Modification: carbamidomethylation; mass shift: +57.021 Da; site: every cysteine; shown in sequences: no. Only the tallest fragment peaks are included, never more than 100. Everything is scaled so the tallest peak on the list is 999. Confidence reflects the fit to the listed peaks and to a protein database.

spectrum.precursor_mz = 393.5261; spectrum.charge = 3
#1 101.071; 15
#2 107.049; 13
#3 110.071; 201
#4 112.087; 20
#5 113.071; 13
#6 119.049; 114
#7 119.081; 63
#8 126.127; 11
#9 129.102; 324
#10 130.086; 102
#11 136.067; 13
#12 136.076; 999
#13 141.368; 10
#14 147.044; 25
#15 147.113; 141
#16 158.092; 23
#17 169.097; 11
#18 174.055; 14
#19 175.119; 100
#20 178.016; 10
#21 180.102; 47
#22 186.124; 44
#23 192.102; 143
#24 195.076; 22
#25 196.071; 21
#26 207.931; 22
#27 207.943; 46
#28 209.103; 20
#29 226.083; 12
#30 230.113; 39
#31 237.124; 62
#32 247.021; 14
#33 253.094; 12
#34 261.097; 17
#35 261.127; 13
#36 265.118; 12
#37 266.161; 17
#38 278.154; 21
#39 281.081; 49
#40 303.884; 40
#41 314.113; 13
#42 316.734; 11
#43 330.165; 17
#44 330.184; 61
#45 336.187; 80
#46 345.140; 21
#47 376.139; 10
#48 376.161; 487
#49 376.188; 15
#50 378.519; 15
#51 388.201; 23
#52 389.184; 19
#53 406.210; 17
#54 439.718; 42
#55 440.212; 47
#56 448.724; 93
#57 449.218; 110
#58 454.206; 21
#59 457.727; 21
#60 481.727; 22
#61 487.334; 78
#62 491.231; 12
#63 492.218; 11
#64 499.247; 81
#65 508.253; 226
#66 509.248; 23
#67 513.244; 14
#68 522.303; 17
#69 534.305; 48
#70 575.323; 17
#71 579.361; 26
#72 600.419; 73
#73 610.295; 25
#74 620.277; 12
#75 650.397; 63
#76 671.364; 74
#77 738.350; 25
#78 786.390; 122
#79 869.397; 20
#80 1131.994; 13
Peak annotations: 147.113 is y1; 278.154 is y2; 406.210 is y3; 534.305 is y4; 671.364 is y5; 336.187 is y5^2; 786.390 is y6; 457.727 is y7^2; 508.253 is y8^2; 265.118 is b2; 129.102 is y1-H2O; 130.086 is y1-NH3; 261.127 is y2-NH3; 388.201 is y3-H2O; 389.184 is y3-NH3; 448.724 is y7-H2O^2; 449.218 is y7-NH3^2; 499.247 is y8-H2O^2; 237.124 is a2; 230.113 is internal-TQ; 253.094 is internal-DH; 266.161 is internal-HK; 345.140 is internal-TQD; 509.248 is internal-QDHK; 101.071 is imm(Q); 110.071 is imm(H); 136.076 is imm(Y)
Proposed peptide: YTQDHKQMK
Confidence: confident, 99%
Modifications: none | Formula: C50H79N15O16S | Calculated monoisotopic mass: 1177.5550 Da | Error: +1.3 ppm | Share of listed intensity explained: 58% | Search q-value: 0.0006 | Source protein: Nebulette (NEBL, O76041) | Taxon: Homo sapiens | Precursor neutral mass: 1177.556 Da | Order not fixed by the main ion series: none

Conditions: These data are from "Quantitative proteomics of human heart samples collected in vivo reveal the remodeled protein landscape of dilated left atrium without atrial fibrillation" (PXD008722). The sample was obtained from Homo sapiens. Sample details: material: right atrium biopsy; clinical group: mitral valve regurgitation; fraction: 7. Peptides were produced with trypsin as the protease. Acquisition details: instrument Q Exactive, fragmentation HCD.